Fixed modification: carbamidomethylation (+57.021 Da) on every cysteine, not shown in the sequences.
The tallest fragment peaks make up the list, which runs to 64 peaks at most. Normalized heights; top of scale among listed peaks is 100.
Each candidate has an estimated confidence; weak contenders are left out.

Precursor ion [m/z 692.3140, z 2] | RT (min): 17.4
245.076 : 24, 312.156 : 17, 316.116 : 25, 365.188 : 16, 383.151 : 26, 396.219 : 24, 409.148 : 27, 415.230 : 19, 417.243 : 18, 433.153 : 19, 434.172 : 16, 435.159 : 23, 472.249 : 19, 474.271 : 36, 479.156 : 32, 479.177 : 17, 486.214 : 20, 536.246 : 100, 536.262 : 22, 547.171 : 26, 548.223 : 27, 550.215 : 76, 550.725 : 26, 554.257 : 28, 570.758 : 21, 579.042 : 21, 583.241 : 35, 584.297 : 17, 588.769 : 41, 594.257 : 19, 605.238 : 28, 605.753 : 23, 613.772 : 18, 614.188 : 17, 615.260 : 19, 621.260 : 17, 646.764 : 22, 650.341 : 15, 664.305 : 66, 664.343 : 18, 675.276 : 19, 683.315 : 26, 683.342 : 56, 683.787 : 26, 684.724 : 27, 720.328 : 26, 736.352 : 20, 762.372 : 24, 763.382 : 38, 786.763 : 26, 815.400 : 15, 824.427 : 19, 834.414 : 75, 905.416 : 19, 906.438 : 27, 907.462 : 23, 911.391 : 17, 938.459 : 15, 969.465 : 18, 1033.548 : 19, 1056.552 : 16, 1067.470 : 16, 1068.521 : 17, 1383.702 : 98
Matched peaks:
- y3 +AM(ox)K, 365.188
- y5 +GN, 536.246
- y6 +Q, 664.305
- y7 +V, 763.382
- y8 +A, 834.414
- y10 +YA, 1068.521
- b2 +ED, 245.076
- b3 +A, 316.116
- b4 +Y, 479.177
- b5 +A, 550.215
- b6 +A, 621.260
- b7 +V, 720.328
- b9 +QG, 905.416
- y4-CH4SO, 415.230
- prec-H2O++, 683.315
- prec-NH3++, 683.787
Candidate sequences:
1) EDAYAAVQGNAM(ox)K (0.95)
Molecular formula: C57H90N16O22S
Calculated monoisotopic mass: 1382.6136 Da
Mass error: -0.1 ppm
Matched intensity: 33%
Bond coverage: 9 of 12
Measured neutral mass: 1382.613 Da
Order not shown by the fragments: E1-D2, A11-K13

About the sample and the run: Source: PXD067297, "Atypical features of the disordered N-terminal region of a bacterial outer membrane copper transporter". The sample under study is from Caulobacter vibrioides NA1000. The sample: strain: NA1000; medium: PYE. Digestion was done with trypsin. Run on timsTOF Pro.